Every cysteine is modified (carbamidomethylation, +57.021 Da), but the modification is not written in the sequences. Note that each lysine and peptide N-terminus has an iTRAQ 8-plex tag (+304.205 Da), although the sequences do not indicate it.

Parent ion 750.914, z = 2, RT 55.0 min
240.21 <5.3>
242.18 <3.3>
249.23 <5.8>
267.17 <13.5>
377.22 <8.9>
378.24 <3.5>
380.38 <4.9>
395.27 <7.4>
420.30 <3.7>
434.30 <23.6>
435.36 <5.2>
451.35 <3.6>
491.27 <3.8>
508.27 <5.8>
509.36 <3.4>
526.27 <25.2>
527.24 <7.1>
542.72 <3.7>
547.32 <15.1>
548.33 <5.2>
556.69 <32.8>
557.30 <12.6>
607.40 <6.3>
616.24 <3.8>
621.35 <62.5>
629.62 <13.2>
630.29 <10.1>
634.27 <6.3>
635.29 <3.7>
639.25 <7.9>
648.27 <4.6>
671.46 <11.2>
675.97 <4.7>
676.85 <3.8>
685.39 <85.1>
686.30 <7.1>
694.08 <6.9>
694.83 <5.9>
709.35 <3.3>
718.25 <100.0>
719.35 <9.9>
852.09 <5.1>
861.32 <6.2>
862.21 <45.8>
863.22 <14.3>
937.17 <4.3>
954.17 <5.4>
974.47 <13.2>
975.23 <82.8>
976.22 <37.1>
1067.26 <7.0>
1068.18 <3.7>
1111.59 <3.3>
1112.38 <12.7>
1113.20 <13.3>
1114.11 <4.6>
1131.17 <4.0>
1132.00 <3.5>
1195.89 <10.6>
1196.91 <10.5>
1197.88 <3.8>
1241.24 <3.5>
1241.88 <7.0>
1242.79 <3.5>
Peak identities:
- 685.39: b9 2+
- 975.23: b6
- 621.35: b8 2+
- 862.21: b5
- 976.22: b6 13C
- 556.69: b7 2+
- 526.27: y4
- 434.30: b1 or y7 2+
- 547.32: b2
- 863.22: b5 13C
- 1112.38: b7
- 639.25: y5
- 527.24: y4 13C
- 634.27: b3
- 508.27: y4-H2O
- 548.33: b2 13C
- 616.24: b3-H2O
- 242.18: y2-H2O
Proposed peptides:
1) ELSDIIHEQL [50%]
2) ELSDIIHEQI [50%]
These differ only by I and L, which have the same mass.
Measured neutral mass: 1499.813 Da

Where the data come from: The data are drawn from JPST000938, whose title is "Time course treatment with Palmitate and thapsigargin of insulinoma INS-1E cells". The sample material stems from Rattus rattus. Recorded for this sample: material: INS-1E insulinoma cells; strain: INS-1E. Digested with trypsin. Fragmentation was carried out by CID, with LTQ Orbitrap Velos as the instrument. Fragment tolerance: 0.5 m/z.